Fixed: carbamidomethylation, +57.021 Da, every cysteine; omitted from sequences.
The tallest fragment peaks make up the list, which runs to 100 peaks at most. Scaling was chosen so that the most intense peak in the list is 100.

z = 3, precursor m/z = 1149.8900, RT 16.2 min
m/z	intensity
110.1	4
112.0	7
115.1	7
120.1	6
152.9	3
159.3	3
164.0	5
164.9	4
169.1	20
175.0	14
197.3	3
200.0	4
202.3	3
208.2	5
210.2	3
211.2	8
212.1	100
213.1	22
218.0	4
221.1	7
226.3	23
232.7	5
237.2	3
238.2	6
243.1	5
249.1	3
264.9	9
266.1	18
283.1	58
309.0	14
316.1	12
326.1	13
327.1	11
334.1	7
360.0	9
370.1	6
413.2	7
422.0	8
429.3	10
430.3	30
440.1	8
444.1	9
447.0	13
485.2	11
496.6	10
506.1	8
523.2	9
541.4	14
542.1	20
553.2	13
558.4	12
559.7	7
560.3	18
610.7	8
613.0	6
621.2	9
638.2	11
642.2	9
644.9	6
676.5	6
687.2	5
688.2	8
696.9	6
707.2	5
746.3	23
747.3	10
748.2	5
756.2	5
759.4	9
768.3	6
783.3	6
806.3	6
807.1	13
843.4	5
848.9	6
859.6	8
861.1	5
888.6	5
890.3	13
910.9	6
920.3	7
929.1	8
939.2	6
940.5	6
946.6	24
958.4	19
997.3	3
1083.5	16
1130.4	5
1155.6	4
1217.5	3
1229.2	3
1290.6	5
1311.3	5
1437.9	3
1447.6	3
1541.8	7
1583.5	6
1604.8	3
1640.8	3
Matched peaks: y_1 175.0, y_5 560.3, y_6 746.3, y_7 859.6, y_8 946.6, y_9 1083.5, y_17 2+ 929.1, y_29 2+ 1583.5, b_2 212.1, b_3 283.1, b_4 430.3, b_5 558.4, b_7 783.3, b_13 1447.6, y_4-H2O 485.2, b_3-NH3 266.1, b_4-NH3 413.2, b_6-NH3 638.2, imm. H 110.1, imm. F 120.1, y_6 isotope 747.3
Proposed peptides: {"NPAFQPQTLMDFGSGTGSVTWAAHSIWGQSLR": "99%"}
Monoisotopic mass: 3446.6466 Da
Intensity explained: 40%
Backbone bonds with an ion: 13 of 31
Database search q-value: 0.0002
Observed mass: 3446.648 Da

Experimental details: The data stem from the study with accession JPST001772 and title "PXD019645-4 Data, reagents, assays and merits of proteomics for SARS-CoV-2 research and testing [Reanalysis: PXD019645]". Protease used: trypsin. For these measurements the instrument was Orbitrap Fusion Lumos. The fragment scans are low resolution (about ±0.5 m/z).